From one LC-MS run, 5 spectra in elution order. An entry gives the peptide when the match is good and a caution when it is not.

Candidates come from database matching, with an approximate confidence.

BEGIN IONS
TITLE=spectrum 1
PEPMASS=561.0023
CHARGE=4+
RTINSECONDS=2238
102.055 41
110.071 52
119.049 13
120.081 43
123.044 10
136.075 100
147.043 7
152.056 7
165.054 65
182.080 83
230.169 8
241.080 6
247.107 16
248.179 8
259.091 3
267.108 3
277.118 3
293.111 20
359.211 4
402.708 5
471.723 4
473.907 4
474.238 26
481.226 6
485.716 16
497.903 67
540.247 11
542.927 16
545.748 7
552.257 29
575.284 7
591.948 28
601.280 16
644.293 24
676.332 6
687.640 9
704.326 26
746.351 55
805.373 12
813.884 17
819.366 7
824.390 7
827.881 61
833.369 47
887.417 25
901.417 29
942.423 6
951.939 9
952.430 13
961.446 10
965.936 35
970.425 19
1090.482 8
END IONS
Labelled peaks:
136.075 immonium Y
182.080 y1
497.903 b10+++
827.881 b11++
746.351 b10++
110.071 immonium H
833.369 b5
120.081 immonium F
102.055 immonium E
965.936 b13++
901.417 b12++
552.257 b11+++
704.326 b4
474.238 b2
644.293 b13+++
293.111 y2-H2O
970.425 b6
601.280 b12+++
485.716 b6++
805.373 a5
230.169 cleaved tag
575.284 b3
819.366 b11-NH3++
241.080 internal EE-H2O
676.332 a4
359.211 b1
259.091 internal EE
277.118 internal FE
267.108 internal EH
Interpretation: [+229.1629]-EDTEEHHLRDYFEEY
Confidence: very strong
Lower-ranked matches: n/a
PTMs: a TMT 6/10/11-plex tag on the N-terminus | Molecular formula: C96[13C]4H138N23[15N]O35 | Species: Homo sapiens

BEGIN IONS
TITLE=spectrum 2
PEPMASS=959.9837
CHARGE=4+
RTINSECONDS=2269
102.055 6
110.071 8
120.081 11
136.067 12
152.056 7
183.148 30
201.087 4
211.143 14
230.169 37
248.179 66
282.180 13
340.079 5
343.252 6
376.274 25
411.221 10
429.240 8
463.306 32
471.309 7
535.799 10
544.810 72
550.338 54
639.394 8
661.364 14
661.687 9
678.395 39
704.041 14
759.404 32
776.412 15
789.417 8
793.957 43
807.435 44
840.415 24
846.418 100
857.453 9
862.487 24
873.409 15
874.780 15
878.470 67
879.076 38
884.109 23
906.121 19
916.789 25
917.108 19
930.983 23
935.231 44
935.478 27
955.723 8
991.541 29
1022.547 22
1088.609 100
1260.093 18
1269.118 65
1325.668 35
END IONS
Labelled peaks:
1088.609 y8
544.810 y8++
878.470 y6
1269.118 b19-H3PO4++
550.338 y3
807.435 y5
935.231 p-H3PO4++++
793.957 b11++
678.395 y4
879.076 b19+++
230.169 cleaved tag
1325.668 b20-H3PO4++
463.306 y2
759.404 b5
183.148 internal IP-CO
935.478 p-H3PO4++++ isotope
376.274 y1
862.487 b12++
704.041 b15+++
211.143 internal IP
282.180 internal PIA
411.221 internal PIAE
535.799 y8-H2O++
110.071 immonium H
343.252 b1
102.055 immonium E
201.087 internal AE
Interpretation: [+229.1629]-LSDVDANTAIK[+229.1629]HEEQS[+79.9663]NEDIPIAEQSSK[+229.1629] with an M+1 precursor
Confidence: strong
Lower-ranked matches: [+229.1629]-LSDVDANTAIK[+229.1629]HEEQS[+79.9663]N[+0.9840]EDIPIAEQSSK[+229.1629] - very weak
PTMs: a TMT 6/10/11-plex tag on the N-terminus, a TMT 6/10/11-plex tag on K11, phosphorylation on S16 and a TMT 6/10/11-plex tag on K28 | Molecular formula: C151[13C]12H267N39[15N]3O61P | Species: Homo sapiens

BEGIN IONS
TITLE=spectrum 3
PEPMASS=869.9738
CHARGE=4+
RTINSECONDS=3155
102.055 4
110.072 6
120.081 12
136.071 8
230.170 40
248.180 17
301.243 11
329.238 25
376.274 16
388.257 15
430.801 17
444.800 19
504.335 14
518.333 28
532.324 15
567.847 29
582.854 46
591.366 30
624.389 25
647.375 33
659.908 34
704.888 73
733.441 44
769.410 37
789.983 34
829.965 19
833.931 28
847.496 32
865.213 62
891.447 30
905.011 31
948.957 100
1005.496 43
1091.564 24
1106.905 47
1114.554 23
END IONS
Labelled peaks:
948.957 b12++
704.888 b8++
865.213 p-NH3++++
582.854 b6++
733.441 y9++
1005.496 b13++
230.170 cleaved tag
769.410 b9++
789.983 y10++
659.908 y8++
647.375 b7++
847.496 y11++
905.011 y12++
891.447 b11++
591.366 y3
567.847 y6++
833.931 b10++
518.333 b5++
624.389 y7++
1091.564 y15++
1114.554 b15++
444.800 b4++
376.274 y1
532.324 y5++
388.257 b3++
504.335 y2
120.081 immonium F
102.055 immonium E
Interpretation: [+229.1629]-K[+229.1629]TSLFEEDEEDDLFAIAK[+229.1629]DSQK[+229.1629] with an M+2 precursor
Confidence: very strong
Lower-ranked matches: n/a
PTMs: a TMT 6/10/11-plex tag on the N-terminus, a TMT 6/10/11-plex tag on K1, a TMT 6/10/11-plex tag on K18 and a TMT 6/10/11-plex tag on K22 | Molecular formula: C143[13C]16H252N30[15N]4O51 | Species: Homo sapiens

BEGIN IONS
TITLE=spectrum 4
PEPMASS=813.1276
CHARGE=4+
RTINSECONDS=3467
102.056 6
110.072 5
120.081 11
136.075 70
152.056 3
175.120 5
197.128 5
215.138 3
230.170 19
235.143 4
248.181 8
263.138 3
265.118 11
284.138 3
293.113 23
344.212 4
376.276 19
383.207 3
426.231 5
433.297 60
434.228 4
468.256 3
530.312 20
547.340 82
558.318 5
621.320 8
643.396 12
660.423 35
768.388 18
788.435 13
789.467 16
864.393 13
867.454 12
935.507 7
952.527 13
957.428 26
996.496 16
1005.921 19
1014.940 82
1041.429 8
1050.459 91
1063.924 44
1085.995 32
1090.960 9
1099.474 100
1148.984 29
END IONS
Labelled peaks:
1050.459 b17-H3PO4++
547.340 y3
1014.940 b16-H3PO4++
136.075 immonium Y
433.297 y2
1063.924 b16++
660.423 y4
1148.984 b18++
957.428 b15-H3PO4++
293.113 internal YE
530.312 y3-NH3
230.170 cleaved tag
376.276 y1
768.388 b5
996.496 b7
789.467 y5
864.393 b13-H3PO4++
952.527 y6
867.454 b6
643.396 y4-NH3
265.118 internal YE-CO
120.081 immonium F
621.320 b4
935.507 y6-NH3
102.056 immonium E
235.143 internal VY-CO
344.212 b1
468.256 y6-NH3++
263.138 internal VY
Interpretation: [+229.1629]-NGYGFVEFEDS[+79.9663]RDADDAVYELNGK[+229.1629] with an M+1 precursor
Confidence: very strong
Lower-ranked matches: n/a
PTMs: a TMT 6/10/11-plex tag on the N-terminus, phosphorylation on S11 and a TMT 6/10/11-plex tag on K24 | Molecular formula: C134[13C]8H209N32[15N]2O51P | Species: Homo sapiens

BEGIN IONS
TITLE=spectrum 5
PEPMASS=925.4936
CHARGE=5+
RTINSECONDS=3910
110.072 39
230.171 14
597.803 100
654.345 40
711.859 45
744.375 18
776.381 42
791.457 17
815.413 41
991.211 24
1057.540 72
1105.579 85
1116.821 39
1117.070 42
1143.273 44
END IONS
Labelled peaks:
597.803 b8++
1057.540 b7
711.859 b10++
776.381 b11++
815.413 b5
654.345 b9++
110.072 immonium H
991.211 y21+++
744.375 b4
791.457 y16+++
230.171 cleaved tag
Interpretation: [+229.1629]-EQQEAIEHIDEVQNEIDRLNEQASEEILK[+229.1629]VEQK[+229.1629] with an M+2 precursor
Confidence: moderate
Lower-ranked matches: [+229.1629]-EQQEAIEHIDEVQN[+0.9840]EIDRLNEQASEEILK[+229.1629]VEQK[+229.1629] with an M+1 precursor - very weak; [+229.1629]-EQQEAIEHIDEVQNEIDRLN[+0.9840]EQASEEILK[+229.1629]VEQK[+229.1629] with an M+1 precursor - very weak
Species: Homo sapiens

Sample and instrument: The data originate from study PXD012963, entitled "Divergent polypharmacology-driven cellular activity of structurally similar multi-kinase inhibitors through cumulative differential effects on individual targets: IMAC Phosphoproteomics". This sample is of Homo sapiens origin. H1155 cells treated 3 h with 1 µM drug or DMSO; TMT 6-plex labelling, basic pH reversed-phase fractionation into 12 fractions, IMAC phosphopeptide enrichment; nano C18 LC, 120 min gradient, Q Exactive Plus data-dependent MS/MS. Recorded for this sample: strain: NCI-H1155; material: cells; health: lung cancer cell line; dose: 1 µM; time: 3 h; extract: IMAC phosphopeptide enrichment; tmt channels: DMSO vehicle, foretinib, cabozantinib (duplicates each). The sample was digested using trypsin.